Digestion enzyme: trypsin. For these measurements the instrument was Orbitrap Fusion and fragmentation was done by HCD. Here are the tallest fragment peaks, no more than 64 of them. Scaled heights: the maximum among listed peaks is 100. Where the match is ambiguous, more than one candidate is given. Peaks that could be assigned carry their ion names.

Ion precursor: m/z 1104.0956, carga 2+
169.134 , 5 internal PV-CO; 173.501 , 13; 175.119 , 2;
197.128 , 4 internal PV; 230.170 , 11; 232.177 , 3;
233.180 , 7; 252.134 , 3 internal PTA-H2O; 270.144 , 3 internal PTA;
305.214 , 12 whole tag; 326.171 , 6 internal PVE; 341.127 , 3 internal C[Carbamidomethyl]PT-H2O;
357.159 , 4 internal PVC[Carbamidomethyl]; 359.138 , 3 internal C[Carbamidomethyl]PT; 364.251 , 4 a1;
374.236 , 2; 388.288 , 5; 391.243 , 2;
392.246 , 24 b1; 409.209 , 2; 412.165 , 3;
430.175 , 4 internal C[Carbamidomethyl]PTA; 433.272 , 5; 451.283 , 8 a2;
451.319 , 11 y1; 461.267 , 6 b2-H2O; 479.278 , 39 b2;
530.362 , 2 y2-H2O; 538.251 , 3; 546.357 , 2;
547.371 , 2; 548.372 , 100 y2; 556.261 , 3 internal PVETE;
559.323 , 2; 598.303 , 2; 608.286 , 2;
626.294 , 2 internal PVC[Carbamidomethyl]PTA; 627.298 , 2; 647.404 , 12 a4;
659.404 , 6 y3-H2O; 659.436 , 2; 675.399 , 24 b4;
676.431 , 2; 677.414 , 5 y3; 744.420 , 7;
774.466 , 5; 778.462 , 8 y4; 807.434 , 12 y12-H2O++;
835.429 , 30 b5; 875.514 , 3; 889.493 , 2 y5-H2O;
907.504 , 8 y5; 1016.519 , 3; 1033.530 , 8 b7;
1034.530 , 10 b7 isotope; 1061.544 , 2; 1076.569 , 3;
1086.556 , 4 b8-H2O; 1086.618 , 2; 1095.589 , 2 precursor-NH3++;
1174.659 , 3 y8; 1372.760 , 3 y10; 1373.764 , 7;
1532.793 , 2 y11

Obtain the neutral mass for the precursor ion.
The value is 2206.177 Da, the product of (m/z − 1.00728) and 2.

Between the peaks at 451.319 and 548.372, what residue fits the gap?
Observed difference: 97.053. Matching residue: proline (P). Residue mass: 97.053.

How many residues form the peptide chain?
It contains 15 residues.

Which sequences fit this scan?
[TMTpro]-SSPVC[Carbamidomethyl]PTAPVETEPK[TMTpro] (0.99)

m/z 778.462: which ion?
m/z 778.462 is labelled y4, which refers to the last 4 residues (TEPK), charge 1+.

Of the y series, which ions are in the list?
y1, y2, y3, y4, y5, y8, y10 and y11.

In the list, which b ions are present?
b1, b2, b4, b5 and b7.